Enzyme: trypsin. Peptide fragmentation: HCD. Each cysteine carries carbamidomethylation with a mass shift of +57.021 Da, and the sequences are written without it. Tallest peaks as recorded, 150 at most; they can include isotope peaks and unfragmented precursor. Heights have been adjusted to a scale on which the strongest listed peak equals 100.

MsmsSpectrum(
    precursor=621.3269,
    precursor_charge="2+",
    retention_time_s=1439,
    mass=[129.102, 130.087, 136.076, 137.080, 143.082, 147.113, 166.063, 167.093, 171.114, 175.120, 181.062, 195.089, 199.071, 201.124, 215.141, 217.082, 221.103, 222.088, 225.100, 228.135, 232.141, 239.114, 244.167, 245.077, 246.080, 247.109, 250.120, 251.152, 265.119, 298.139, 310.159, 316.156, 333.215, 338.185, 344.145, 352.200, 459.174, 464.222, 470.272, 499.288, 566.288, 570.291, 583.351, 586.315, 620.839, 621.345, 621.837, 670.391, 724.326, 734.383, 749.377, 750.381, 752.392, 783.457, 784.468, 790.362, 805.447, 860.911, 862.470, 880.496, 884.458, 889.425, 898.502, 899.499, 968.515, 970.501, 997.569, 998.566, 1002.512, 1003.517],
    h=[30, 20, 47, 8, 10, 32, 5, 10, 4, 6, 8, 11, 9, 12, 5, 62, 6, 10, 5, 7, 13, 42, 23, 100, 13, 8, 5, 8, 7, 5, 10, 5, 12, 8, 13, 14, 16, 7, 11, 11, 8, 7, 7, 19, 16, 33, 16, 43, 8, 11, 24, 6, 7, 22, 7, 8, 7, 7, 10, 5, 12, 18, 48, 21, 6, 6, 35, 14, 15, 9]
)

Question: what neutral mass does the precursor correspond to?
Take the m/z, subtract 1.00728, multiply what remains by 2, and you get 1240.639 Da.

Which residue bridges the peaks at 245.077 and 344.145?
Delta = 99.068; match: valine (V) (residue mass 99.068).

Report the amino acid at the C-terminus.
K, lysine.

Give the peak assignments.
147.11 is y1 +K; 333.22 is y3 +SV; 470.27 is y4 +H; 583.35 is y5 +L; 670.39 is y6 +S; 898.50 is y8 +DI; 997.57 is y9 +V; 499.29 is y9^2+; 245.08 is b2 +DE; 344.15 is b3 +V; 459.17 is b4 +D; 129.10 is y1-18; 130.09 is y1-17; 880.50 is y8-18; 217.08 is a2; 201.12 is internal-IS; 225.10 is internal-HS; 251.15 is internal-LH; 338.19 is internal-SLH; 246.08 is b2 isotope; 899.50 is y8 isotope; 998.57 is y9 isotope

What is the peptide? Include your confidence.
DEVDISLHSVK [99%]